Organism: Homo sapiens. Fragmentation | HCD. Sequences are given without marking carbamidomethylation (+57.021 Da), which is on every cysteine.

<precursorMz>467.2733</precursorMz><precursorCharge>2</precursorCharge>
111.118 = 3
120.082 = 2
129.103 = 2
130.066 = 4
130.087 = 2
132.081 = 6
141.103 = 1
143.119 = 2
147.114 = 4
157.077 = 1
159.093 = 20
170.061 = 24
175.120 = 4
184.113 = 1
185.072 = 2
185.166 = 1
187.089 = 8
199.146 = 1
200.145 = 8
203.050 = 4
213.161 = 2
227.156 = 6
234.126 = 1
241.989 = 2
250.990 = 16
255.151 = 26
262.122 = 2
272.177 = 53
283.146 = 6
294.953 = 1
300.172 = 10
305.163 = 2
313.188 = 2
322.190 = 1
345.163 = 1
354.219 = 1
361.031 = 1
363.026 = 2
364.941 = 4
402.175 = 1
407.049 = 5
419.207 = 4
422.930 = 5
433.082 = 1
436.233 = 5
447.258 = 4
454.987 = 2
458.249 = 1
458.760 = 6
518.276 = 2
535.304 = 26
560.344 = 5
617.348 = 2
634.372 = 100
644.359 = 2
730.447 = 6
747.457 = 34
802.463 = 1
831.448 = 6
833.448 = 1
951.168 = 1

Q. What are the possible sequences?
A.
1. WIVVNFR	high, 99%

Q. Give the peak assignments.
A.
634.372  y5
272.177  a2
747.457  y6
535.304  y4
159.093  immonium W
300.172  b2
458.760  precursor-NH3(2+)
436.233  y3
175.120  y1
419.207  y3-NH3
617.348  y5-NH3
305.163  y2-NH3
313.188  internal VVN
518.276  y4-NH3
120.082  immonium F
262.122  internal NF
213.161  internal IV
185.166  internal IV-CO
322.190  y2
234.126  internal NF-CO
199.146  internal VV

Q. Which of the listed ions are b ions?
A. b2.

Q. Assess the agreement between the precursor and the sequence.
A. Error +9.4 ppm vs. calculated m/z 467.2689.

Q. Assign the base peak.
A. m/z 634.372 is identified as y5, representing the last 5 residues (VVNFR), charge 1+.

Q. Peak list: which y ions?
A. y1, y2, y3, y4, y5 and y6.